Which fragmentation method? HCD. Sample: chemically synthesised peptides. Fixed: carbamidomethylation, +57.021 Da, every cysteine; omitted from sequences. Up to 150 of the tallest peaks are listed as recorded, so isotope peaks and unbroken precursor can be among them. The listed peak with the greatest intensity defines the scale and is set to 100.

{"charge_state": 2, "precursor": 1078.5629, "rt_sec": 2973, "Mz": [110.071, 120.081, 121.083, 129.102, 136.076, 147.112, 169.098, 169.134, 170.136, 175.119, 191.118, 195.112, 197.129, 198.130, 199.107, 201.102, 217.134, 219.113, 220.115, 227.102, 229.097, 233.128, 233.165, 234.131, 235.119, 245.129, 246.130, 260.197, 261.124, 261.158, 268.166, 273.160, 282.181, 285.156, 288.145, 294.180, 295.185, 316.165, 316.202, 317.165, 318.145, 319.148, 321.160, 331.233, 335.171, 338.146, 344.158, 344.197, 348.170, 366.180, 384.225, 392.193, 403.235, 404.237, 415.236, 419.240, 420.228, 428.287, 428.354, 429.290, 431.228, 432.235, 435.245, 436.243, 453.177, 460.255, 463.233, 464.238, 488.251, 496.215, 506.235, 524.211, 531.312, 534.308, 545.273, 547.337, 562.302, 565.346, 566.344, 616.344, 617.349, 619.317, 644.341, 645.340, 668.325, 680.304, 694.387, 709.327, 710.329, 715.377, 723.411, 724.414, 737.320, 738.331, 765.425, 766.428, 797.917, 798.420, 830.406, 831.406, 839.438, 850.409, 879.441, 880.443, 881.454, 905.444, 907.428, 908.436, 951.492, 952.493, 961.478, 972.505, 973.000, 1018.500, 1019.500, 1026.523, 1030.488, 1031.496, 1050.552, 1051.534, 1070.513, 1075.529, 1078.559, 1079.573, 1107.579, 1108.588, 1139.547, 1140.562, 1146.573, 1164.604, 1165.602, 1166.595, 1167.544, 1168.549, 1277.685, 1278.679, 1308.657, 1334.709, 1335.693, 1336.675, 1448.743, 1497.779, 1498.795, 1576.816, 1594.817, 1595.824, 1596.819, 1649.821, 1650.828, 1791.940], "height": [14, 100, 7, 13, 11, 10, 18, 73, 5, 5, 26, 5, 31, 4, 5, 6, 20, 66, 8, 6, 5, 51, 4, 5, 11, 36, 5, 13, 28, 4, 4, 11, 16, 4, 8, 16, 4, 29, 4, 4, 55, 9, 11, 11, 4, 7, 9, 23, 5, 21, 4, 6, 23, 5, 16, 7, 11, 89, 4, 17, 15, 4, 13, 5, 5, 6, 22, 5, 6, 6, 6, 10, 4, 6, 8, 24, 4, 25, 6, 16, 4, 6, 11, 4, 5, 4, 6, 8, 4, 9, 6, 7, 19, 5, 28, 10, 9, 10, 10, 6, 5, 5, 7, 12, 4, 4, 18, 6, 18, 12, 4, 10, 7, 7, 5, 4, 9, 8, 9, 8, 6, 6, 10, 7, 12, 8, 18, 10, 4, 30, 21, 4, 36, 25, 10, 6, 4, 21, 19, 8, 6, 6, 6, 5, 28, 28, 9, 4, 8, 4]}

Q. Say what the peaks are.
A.
y1 +K	147.112
y2 +L	260.197
y3 +A	331.233
y4 +P	428.287
y5 +H	565.346
y6 +E	694.387
y7 +A	765.425
y8 +D	880.443
y9 +A	951.492
y10 +V	1050.552
y11 +G	1107.579
y12 +G	1164.604
y13 +L	1277.685
y14 +G	1334.709
y15 +Y	1497.779
y16 +P	1594.817
y16++	797.917
b2 +FA	219.113
b3 +F	366.180
b4 +P	463.233
b5 +V	562.302
b8 +PYG	879.441
y1-H2O	129.102
y16-H2O	1576.816
b2-H2O	201.102
b3-H2O	348.170
a2	191.118
a5	534.308
prec++	1078.559
internal PAL	282.181
internal GLGG	285.156
internal PVP	294.180
internal AFP	316.165
internal PYG	318.145
internal AEH	338.146
internal FPV	344.197
internal AFPV	415.236
internal HPAL	419.240
internal PYGL	431.228
internal PYGLG	488.251
internal PYGLGG	545.273
imm. H	110.071
imm. F	120.081
imm. Y	136.076
imm. F M+1	121.083
b2 M+1	220.115
internal PVP M+1	295.185
internal AFP M+1	317.165
internal PYG M+1	319.148
y4 M+1	429.290
internal PYGL M+1	432.235
b4 M+1	464.238
y5 M+1	566.344
y7 M+1	766.428
y16++ M+1	798.420
y8 M+1	881.454
y9 M+1	952.493
y11 M+1	1108.588
y12 M+1	1165.602
y12 M+2	1166.595
y13 M+1	1278.679
y15 M+1	1498.795
y16 M+1	1595.824
y16 M+2	1596.819

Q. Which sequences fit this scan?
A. FAFPVPYGLGGVADAEHPALK (99%)

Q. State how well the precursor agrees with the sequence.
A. From the calculated m/z, 1078.5624, an error of +0.5 ppm follows.

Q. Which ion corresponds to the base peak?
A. The ion at m/z 120.081 is imm. F, corresponding to the immonium ion of phenylalanine.

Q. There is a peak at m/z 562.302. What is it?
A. The peak at m/z 562.302 is assigned to b5, which represents the first 5 residues (FAFPV), charge 1+.